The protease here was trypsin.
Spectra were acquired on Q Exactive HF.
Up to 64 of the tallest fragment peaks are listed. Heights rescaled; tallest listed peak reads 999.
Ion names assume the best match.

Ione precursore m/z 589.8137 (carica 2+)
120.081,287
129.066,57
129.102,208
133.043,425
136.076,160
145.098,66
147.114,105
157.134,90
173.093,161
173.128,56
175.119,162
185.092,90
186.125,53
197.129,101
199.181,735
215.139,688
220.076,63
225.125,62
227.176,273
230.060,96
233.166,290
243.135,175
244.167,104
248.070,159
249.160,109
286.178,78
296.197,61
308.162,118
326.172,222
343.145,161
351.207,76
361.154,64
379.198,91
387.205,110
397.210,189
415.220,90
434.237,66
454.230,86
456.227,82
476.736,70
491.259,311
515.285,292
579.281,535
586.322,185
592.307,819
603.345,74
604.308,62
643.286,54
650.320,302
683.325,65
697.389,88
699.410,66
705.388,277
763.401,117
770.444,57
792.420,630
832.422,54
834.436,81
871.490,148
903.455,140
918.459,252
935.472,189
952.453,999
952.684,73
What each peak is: 175.119 -> y1 +R; 434.237 -> y4 +GTT; 491.259 -> y5 +G; 592.307 -> y6 +T; 705.388 -> y7 +I; 792.420 -> y8 +S; 952.453 -> y9 +C[+57.0215]; 476.736 -> y9^2; 227.176 -> b2 +LL; 387.205 -> b3 +C[+57.0215]; 903.455 -> b9; 456.227 -> b4-18; 199.181 -> a2; 343.145 -> int. LC[+57.0215]S-18; 361.154 -> int. LC[+57.0215]S; 133.043 -> Imm-C(cam)
Ranking:
1. LLC[+57.0215]SITGGTTR 99%
Mods: carbamidomethylation on C3; Formula: C48H87N15O17S; Monoisotopic mass: 1177.6125 Da; Matched intensity: 44%; Order not shown by the fragments: G8-T9
Likely interfering peptide: EITALAPSTM[+15.9949]K, 2+, precursor 589.31. Ions: 147.114 -> y1; 243.135 -> b2; 415.220 -> b4; 579.281 -> y5; 650.320 -> y6; 763.401 -> y7; 834.436 -> y8